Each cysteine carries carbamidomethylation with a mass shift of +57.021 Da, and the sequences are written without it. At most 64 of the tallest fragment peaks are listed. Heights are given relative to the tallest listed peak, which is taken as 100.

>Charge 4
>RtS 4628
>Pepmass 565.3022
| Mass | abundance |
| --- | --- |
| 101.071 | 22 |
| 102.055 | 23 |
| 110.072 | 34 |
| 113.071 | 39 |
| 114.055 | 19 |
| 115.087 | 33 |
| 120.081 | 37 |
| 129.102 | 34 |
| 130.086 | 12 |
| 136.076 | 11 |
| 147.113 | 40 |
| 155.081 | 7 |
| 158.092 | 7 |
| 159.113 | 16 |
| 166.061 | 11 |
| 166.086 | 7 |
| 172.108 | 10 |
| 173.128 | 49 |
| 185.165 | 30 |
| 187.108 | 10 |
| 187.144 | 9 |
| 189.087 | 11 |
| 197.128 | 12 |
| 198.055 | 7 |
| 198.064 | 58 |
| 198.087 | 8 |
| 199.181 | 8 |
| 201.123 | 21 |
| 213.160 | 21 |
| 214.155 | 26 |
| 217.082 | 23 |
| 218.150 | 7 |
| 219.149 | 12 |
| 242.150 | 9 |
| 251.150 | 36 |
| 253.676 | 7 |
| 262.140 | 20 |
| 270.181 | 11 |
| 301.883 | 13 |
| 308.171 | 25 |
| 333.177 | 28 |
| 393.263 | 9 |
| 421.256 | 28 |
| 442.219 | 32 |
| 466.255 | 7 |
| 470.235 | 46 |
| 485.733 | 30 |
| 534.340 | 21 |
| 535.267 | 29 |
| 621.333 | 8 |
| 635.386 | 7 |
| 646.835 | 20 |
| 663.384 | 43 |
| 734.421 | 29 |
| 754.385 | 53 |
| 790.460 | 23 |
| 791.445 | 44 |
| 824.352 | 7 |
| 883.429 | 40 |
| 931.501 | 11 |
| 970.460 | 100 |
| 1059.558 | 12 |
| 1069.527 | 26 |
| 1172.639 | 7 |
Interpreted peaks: 147.113 (y1 +K) | 262.140 (y2 +D) | 333.177 (y3 +A) | 470.235 (y4 +H) | 754.385 (y7 +GNI) | 883.429 (y8 +E) | 442.219 (y8(2+)) | 970.460 (y9 +S) | 485.733 (y9(2+)) | 1069.527 (y10 +V) | 535.267 (y10(2+)) | 251.150 (b2 +IH) | 308.171 (b3 +G) | 421.256 (b4 +L) | 534.340 (b5 +L) | 663.384 (b6 +E) | 734.421 (b7 +A) | 791.445 (b8 +G) | 129.102 (y1-H2O) | 130.086 (y1-NH3) | 1059.558 (b10-NH3) | 1172.639 (b11-NH3) | 393.263 (a4) | 635.386 (a6) | 159.113 (VS-CO internal) | 185.165 (LV-CO internal) | 187.108 (VS internal) | 189.087 (SE-CO internal) | 213.160 (LV internal) | 217.082 (SE internal) | 102.055 (imm. E) | 110.072 (imm. H)
Matches:
1. IHGLLEAGRQ(deam)LVSEGNIHADK: 0.90
2. IHGLLEAGR(cit)QLVSEGNIHADK: 0.10
These differ only in where the modification sits.
Modifications: deamidation on Q10
Formula: C97H160N30O32
Precursor mass error: -0.8 ppm
Bonds covered: 15 of 20
Protein match: Spectrin beta chain, non-erythrocytic 2 (SPTBN2, O15020)
Organism: Homo sapiens
Neutral mass: 2257.180 Da
Order not shown by the fragments: I1-H2, R9-L11, G15-I17

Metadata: Sample: Homo sapiens. The sample was digested using trypsin. Fragmentation type: HCD.